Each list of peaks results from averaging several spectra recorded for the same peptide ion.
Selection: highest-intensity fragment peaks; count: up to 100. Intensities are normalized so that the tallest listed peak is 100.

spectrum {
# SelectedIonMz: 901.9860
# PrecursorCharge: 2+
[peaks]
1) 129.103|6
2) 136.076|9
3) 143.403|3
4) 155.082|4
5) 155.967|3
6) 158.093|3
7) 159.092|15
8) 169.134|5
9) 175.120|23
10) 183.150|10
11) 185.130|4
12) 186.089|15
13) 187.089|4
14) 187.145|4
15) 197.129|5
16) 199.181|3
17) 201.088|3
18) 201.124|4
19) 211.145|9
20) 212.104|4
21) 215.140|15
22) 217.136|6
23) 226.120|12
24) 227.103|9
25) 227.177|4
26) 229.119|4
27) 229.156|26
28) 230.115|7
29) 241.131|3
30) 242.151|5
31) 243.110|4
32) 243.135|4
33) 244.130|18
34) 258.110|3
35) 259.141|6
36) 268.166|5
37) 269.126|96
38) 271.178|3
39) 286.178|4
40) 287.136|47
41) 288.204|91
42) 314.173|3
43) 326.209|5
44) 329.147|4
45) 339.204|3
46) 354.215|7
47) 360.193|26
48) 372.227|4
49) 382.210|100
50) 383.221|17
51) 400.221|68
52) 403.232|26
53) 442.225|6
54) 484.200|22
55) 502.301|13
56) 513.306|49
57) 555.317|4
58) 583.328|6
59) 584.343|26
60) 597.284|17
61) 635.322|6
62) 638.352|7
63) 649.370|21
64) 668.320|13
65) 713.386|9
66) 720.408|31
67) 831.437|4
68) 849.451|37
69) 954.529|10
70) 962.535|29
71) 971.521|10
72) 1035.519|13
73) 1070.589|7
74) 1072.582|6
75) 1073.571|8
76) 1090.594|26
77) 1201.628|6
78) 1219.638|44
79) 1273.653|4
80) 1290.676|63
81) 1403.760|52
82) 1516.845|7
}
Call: (+43.01)-AATILAEQLEAFVDLR
Probability correct: 99%
Other possibilities: none
Mods: carbamylation on the N-terminus | Theoretical neutral mass: 1801.9574 Da | Protein match: DNA-directed RNA polymerase subunit alpha (rpoA, P0A7Z4)
Peaks accounted for:
mz,ion
158.093,a2
175.120,y1
185.130,LA internal
186.089,b2
187.089,b2 13C
187.145,TI-CO internal
197.129,TI-H2O internal
199.181,IL-CO internal
201.088,AE internal
201.124,DL-CO internal
215.140,TI internal
227.177,IL internal
229.119,DL internal
230.115,EQ-CO internal
242.151,QL internal
243.135,LE internal
258.110,EQ internal
259.141,a3
268.166,ATI-H2O internal
269.126,b3-H2O
271.178,y2-NH3
286.178,ATI internal
287.136,b3
288.204,y2
314.173,LAE internal
329.147,AEQ internal
372.227,a4
382.210,b4-H2O
383.221,b4-H2O 13C
400.221,b4
403.232,y3
442.225,LAEQ internal
502.301,y4
513.306,b5
584.343,b6
649.370,y5
713.386,b7
720.408,y6
831.437,y7-H2O
849.451,y7
954.529,b9
962.535,y8
1072.582,y9-H2O
1073.571,y9-NH3
1090.594,y9
1201.628,y10-H2O
1219.638,y10
1273.653,y11-NH3
1290.676,y11
1403.760,y12
1516.845,y13

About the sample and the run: The sample was sourced from Escherichia coli. Peptide fragmentation: HCD.